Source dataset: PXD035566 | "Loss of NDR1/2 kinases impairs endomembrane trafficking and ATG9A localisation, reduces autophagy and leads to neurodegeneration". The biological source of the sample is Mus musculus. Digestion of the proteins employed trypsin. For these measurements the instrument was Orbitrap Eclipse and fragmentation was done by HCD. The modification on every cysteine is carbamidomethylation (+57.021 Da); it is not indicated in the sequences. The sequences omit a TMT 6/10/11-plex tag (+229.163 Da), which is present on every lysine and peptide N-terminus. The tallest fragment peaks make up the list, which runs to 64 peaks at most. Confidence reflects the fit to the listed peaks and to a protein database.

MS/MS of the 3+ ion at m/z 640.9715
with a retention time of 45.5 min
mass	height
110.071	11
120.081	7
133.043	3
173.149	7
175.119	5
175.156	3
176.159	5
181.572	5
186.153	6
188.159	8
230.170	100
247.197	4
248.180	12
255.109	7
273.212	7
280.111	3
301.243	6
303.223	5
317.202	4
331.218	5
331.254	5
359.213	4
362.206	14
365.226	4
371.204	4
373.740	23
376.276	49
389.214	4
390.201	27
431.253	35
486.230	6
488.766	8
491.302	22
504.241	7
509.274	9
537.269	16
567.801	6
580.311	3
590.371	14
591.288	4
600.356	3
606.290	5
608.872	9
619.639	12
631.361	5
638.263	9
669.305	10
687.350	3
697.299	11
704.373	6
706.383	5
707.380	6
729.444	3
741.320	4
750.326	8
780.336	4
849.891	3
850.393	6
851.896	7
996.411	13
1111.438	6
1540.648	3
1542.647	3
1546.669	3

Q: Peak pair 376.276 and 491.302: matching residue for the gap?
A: Gap: 115.026 | Match: aspartate (D) | Residue mass: 115.027

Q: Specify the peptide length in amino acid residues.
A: Residues: 11.

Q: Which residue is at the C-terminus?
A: That is lysine (K).

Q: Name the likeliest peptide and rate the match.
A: CFCM[Oxidation]TDDRVDK [0.99]

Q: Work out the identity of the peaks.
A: 376.276 (y1 +K); 491.302 (y2 +D); 590.371 (y3 +V); 373.740 (y4++ +R); 431.253 (y5++ +D); 488.766 (y6++ +D); 390.201 (b1 +C); 537.269 (b2 +F); 697.299 (b3 +C); 729.444 (y4-NH3); 365.226 (y4-NH3++); 780.336 (b4-CH4SO); 996.411 (b6-CH4SO); 1111.438 (b7-CH4SO); 362.206 (a1); 509.274 (a2); 669.305 (a3); 619.639 (precursor-CH4SO+++); 371.204 (int. DRV); 486.230 (int. DDRV); 120.081 (imm F); 133.043 (imm C(cam)); 230.170 (tag ion)

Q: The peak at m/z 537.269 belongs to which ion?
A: The annotation at m/z 537.269 is b2, which stands for the first 2 residues (CF), charge 1+.

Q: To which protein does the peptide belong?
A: Ankyrin-3 (Ank3, G5E8K5), residues 1331 to 1341.

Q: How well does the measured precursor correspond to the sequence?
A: The error is -1.0 ppm, given a calculated m/z of 640.9721.